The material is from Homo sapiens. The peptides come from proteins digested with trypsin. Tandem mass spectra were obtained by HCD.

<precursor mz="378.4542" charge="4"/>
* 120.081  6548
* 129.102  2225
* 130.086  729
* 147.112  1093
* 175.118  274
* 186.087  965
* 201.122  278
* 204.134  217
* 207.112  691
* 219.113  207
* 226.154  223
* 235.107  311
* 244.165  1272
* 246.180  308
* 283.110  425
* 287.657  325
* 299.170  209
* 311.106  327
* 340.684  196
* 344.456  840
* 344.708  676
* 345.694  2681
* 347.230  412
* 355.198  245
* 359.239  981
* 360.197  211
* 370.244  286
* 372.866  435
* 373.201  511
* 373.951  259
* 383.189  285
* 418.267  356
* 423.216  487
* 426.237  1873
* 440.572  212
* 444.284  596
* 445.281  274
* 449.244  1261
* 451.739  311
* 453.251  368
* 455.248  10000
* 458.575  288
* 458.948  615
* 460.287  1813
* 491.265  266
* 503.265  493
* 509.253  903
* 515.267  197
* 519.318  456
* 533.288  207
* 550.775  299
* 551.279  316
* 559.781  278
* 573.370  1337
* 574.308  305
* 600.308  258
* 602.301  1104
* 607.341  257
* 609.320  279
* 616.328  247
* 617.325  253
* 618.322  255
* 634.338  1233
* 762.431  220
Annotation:
147.112	y1
246.180	y2
347.230	y3
418.267	y4
519.318	y5
634.338	y6
762.431	y7
455.248	y8(2+)
355.198	y10(3+)
426.237	y12(3+)
235.107	b2
602.301	b6
129.102	y1-H2O
130.086	y1-NH3
201.122	y4-NH3(2+)
616.328	y6-H2O
373.201	y7-NH3(2+)
207.112	a2
574.308	a6
373.951	precursor-H2O(4+)
120.081	imm(F)
Best hit: FSGRGPFKDTATVK, 99%
Chemical formula: C68H107N19O20; Monoisotopic mass: 1509.7940 Da; Explained intensity: 56%; Cleavages seen: 10 of 13; Protein's organism: Homo sapiens